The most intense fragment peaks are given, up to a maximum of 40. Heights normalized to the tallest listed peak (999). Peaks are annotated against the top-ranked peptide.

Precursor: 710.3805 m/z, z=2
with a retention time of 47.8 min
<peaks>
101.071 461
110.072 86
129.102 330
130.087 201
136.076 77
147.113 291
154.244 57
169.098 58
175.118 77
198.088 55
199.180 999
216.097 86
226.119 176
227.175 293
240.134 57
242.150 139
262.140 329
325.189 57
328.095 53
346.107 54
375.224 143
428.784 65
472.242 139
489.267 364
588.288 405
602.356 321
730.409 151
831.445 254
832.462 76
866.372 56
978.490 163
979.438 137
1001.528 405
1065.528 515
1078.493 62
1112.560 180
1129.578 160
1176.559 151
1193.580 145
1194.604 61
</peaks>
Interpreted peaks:
101.071 → imm(Q)
129.102 → y1-H2O
130.087 → y1-NH3
147.113 → y1
198.088 → QS-H2O internal
199.180 → a2
216.097 → QS internal
227.175 → b2
242.150 → LQ internal
262.140 → y2
375.224 → y3
472.242 → y4-NH3
489.267 → y4
588.288 → y10-H2O++
602.356 → y5
730.409 → y6
831.445 → y7
978.490 → y8
1001.528 → y9-CH4SO
1065.528 → y9
1129.578 → y10-CH4SO
1176.559 → y10-NH3
1193.580 → y10
Peptide call: LLQSM[Oxidation]TQLNLDK (0.99)
Elemental formula: C60H106N16O21S | Share of listed intensity explained: 82% | Bond coverage: 10 of 11 | Stretches of unproven order: none

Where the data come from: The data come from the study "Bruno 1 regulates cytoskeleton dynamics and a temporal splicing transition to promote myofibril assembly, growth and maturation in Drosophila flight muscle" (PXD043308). The biological source of the sample is Drosophila melanogaster. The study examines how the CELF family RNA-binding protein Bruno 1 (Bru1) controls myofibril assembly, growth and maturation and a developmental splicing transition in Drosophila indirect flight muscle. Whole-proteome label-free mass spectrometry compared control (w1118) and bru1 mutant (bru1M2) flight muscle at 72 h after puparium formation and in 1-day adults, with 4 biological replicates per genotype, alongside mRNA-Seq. Experimental condition: material: flight muscle. The protein sample was treated with trypsin for digestion. Instrument: Q Exactive HF, HCD.